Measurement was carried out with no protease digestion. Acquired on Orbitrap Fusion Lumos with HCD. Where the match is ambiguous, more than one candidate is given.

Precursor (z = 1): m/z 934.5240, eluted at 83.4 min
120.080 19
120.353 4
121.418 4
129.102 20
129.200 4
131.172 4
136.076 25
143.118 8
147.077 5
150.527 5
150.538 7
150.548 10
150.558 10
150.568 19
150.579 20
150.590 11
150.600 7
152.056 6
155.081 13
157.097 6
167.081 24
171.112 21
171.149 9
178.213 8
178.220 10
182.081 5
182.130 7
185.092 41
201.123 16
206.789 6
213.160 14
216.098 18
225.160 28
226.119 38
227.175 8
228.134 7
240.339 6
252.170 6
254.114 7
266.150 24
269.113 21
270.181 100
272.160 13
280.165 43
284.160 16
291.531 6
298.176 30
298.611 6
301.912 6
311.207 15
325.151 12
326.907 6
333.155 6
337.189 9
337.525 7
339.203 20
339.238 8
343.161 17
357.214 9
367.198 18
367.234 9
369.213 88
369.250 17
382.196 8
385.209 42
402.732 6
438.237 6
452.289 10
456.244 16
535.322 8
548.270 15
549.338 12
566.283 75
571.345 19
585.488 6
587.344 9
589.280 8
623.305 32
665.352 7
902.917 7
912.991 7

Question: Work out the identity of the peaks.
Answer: 136.076 -> imm. Y, 143.118 -> a2, 171.112 -> b2, 182.081 -> y1, 266.150 -> int(VPS-H2O), 269.113 -> y2, 270.181 -> b3, 280.165 -> int(PSI-H2O), 284.160 -> int(VPS), 298.176 -> int(PSI), 369.250 -> b4, 382.196 -> y3, 385.209 -> int(PSIS), 535.322 -> b6-H2O, 548.270 -> y5-H2O, 566.283 -> y5, 665.352 -> y6

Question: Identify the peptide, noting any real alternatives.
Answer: GLVVPSISY
Conf.: confident, 99%

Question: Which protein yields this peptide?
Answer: Enhancer of mRNA-decapping protein 3 (EDC3, Q96F86), residues 276 to 284.